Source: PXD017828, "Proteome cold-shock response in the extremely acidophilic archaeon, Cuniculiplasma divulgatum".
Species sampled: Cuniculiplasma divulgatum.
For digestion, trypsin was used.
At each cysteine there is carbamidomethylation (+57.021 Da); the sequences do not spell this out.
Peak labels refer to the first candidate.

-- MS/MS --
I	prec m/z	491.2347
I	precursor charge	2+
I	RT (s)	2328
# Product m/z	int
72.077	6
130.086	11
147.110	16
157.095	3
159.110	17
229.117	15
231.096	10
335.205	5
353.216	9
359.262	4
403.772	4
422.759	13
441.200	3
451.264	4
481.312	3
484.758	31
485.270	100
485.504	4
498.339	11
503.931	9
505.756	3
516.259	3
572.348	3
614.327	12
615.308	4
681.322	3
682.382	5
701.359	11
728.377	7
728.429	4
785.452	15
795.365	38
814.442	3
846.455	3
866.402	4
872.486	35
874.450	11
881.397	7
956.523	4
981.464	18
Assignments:
451.264 → y3 +YIR
681.322 → y5 +DD
795.365 → y6 +N
159.110 → a2
981.464 → precursor
Peptide matches:
* SVNDDYIR [likely, 65%]